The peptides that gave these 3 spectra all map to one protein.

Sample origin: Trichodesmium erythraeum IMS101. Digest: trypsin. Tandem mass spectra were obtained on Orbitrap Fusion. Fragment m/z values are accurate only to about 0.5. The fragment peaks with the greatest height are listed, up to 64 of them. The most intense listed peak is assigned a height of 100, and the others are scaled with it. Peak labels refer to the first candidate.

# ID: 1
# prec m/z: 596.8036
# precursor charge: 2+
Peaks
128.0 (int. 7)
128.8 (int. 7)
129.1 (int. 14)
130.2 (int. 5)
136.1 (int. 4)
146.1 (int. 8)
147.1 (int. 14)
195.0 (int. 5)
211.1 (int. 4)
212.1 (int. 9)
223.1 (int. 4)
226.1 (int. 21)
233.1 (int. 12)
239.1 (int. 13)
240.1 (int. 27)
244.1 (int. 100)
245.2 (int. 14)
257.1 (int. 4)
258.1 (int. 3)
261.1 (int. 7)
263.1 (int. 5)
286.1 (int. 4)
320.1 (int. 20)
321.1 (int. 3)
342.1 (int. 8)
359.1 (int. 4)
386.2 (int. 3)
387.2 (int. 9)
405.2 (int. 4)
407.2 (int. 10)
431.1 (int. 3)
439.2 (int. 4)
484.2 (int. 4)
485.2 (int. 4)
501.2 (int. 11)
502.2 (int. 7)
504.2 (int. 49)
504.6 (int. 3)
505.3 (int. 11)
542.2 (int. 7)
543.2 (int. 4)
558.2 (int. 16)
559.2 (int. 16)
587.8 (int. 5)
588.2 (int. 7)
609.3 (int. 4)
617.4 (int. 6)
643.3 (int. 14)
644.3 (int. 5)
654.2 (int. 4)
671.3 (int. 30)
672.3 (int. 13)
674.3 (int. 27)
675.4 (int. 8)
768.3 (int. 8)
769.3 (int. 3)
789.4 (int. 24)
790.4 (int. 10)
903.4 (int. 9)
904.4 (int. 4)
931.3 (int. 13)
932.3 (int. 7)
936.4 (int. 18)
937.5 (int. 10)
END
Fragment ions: 129.1 y1-H2O, 136.1 imm. Y, 147.1 y1, 226.1 y2-H2O, 239.1 b2-H2O, 240.1 b2-NH3, 244.1 y2, 257.1 b2, 386.2 b3-H2O, 387.2 b3-NH3, 407.2 y3, 501.2 b4-H2O, 504.2 y4, 558.2 b5-H2O, 587.8 prec-H2O 2+, 617.4 y5, 671.3 b6-H2O, 674.3 y6, 675.4 y6 13C, 768.3 b7-H2O, 789.4 y7, 790.4 y7 13C, 931.3 b8-H2O, 936.4 y8, 937.5 y8 13C
Sequence: QQFDGLPYPK, probability 0.99

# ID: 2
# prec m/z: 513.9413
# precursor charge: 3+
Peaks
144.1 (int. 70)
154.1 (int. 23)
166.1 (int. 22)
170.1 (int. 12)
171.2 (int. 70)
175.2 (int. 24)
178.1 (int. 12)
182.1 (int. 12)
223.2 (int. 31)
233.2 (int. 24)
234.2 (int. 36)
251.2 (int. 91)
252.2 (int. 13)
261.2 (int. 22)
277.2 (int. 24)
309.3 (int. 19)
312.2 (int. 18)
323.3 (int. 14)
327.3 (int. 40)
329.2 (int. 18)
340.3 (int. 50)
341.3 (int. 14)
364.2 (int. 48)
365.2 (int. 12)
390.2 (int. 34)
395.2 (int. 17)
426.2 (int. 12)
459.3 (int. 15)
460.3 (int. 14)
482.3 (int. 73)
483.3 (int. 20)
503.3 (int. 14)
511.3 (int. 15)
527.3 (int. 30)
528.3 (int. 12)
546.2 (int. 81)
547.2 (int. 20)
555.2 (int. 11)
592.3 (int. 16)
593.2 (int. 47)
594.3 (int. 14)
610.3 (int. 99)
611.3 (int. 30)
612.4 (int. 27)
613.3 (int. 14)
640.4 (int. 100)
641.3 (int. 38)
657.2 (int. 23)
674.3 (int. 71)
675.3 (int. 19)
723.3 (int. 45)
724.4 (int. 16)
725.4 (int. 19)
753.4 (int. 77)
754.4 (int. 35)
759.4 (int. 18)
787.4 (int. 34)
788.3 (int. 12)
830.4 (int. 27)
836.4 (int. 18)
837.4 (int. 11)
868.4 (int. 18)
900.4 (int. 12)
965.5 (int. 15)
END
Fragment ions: 175.2 y1, 223.2 a2, 251.2 b2, 312.2 y2, 364.2 b3, 365.2 b3 13C, 459.3 y3, 511.3 b4, 546.2 y4, 547.2 y4 13C, 640.4 b5, 641.3 b5 13C, 674.3 y5, 675.3 y5 13C, 753.4 b6, 754.4 b6 13C, 787.4 y6, 788.3 y6 13C, 900.4 y7
Sequence: LHLFELLQSM[Oxidation]HR, probability 0.99

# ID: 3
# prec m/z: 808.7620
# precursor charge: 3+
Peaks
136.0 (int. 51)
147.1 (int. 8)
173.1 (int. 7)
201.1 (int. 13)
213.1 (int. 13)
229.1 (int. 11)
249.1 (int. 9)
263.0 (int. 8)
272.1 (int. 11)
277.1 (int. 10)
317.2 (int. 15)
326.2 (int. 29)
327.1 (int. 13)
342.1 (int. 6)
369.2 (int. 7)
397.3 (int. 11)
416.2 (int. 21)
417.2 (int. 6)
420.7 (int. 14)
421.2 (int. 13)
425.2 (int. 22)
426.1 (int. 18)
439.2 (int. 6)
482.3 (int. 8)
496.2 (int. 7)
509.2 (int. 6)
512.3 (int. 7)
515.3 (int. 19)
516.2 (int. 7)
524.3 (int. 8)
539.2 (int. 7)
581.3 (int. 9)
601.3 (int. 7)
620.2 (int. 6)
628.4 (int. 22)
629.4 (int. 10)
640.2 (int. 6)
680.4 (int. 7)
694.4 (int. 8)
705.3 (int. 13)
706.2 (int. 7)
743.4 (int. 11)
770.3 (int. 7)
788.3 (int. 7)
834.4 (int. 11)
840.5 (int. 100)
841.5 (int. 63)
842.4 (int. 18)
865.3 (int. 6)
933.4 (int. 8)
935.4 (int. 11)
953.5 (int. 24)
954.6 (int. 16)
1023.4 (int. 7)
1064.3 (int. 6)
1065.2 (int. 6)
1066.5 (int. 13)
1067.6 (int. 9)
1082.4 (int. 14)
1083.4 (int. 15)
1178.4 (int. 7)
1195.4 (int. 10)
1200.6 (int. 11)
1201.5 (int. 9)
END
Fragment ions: 136.0 imm. Y, 147.1 y1, 263.0 b2, 317.2 y3, 416.2 y4, 417.2 y4 13C, 420.7 y8 2+, 515.3 y5, 516.2 y5 13C, 539.2 b4, 628.4 y6, 629.4 y6 13C, 743.4 y7, 840.5 y8, 865.3 b7-NH3, 953.5 y9, 954.6 y9 13C, 1064.3 b9-H2O, 1082.4 b9, 1083.4 b19 2+, 1195.4 b10
Sequence: FDYINNDEALYLLPDIVVGLK, probability 0.99

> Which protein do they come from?
Methyltransferase type 11 (Tery_2390, Q112G6).

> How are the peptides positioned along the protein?
QQFDGLPYPK (14-23), FDYINNDEALYLLPDIVVGLK (126-146), LHLFELLQSMHR (291-302).

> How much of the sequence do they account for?
10% of the sequence (43 out of 439 residues).